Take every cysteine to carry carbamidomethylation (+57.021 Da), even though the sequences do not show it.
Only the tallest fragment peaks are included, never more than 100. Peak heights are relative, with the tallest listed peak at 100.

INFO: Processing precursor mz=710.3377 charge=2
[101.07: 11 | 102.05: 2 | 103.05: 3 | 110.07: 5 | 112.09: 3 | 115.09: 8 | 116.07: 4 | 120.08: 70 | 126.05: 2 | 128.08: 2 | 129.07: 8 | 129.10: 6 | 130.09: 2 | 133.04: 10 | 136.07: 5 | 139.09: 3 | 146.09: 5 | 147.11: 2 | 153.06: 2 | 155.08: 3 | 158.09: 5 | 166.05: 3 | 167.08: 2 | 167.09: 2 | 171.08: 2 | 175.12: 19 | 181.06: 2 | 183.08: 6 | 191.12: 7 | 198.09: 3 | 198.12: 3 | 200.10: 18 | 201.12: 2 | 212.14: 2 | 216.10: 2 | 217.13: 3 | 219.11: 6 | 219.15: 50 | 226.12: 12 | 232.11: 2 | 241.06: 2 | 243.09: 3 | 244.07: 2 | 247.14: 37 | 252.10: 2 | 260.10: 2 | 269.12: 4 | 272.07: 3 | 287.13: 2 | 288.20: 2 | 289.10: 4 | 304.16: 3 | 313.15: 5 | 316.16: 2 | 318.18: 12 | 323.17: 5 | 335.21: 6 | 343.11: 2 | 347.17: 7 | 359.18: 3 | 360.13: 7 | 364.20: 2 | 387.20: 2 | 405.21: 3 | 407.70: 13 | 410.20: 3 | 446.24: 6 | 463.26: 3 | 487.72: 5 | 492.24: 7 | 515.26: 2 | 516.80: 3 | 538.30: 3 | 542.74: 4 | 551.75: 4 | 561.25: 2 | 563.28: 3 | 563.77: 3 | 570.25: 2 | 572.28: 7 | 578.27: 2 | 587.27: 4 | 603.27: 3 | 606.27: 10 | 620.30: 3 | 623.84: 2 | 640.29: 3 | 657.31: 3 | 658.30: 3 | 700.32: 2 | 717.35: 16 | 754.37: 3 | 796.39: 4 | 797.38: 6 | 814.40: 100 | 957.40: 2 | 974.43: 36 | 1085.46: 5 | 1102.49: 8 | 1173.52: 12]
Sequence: VFAQCPPQSTER
Reliability: confident, 99%
Elemental formula: C60H94N18O20S
Calculated mass: 1418.6612 Da
Error: -0.3 ppm
Explained intensity: 79%
Backbone bonds with an ion: 10 of 11
From protein: Bm3607, isoform b (bma-hrpk-1.2, A0A0K0JB12)
Residues: 155-166
Organism: Brugia malayi
Observed mass: 1418.661 Da
Order not shown by the fragments: V1-F2
Peak identities: y7 = 814.40; imm. F = 120.08; a2 = 219.15; b2 = 247.14; y8 = 974.43; y1 = 175.12; internal AQ = 200.10; y6 = 717.35; y7²⁺ = 407.70; y10 = 1173.52; internal PQ = 226.12; b3 = 318.18; imm. Q = 101.07; b5 = 606.27; imm. C(cam) = 133.04; y9 = 1102.49; internal FAQ = 347.17; internal AQC = 360.13; y4 = 492.24; internal FA-CO = 191.12; y7-NH3 = 797.38; internal FA = 219.11; b4 = 446.24; internal PPQ = 323.17; y8²⁺ = 487.72; internal PQS = 313.15; y9-NH3 = 1085.46; y1-NH3 = 158.09; y9²⁺ = 551.75; y7-H2O = 796.39; internal QC = 289.10; y10²⁺ = 587.27; y9-H2O²⁺ = 542.74; y2 = 304.16; y6²⁺ = 359.18; internal PQ-CO = 198.12; y5 = 620.30; internal PPQSTE = 640.29; internal QS-H2O = 198.09; y5-NH3 = 603.27; internal PPQS = 410.20; y3 = 405.21; imm. R-NH3 = 112.09; y8-NH3 = 957.40; internal QS = 216.10; y3-H2O = 387.20; y6-NH3 = 700.32; y2-NH3 = 287.13; a5 = 578.27; imm. E = 102.05

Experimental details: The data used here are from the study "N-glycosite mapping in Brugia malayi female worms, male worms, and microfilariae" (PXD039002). Species: Brugia malayi. Sample conditions: material: microfilariae; time: microfilariae; treatment: PNGase F deglycosylation in 18O water; extract: total tryptic peptides (no enrichment). The protease used was trypsin. For these measurements the instrument was Q Exactive and fragmentation was done by HCD.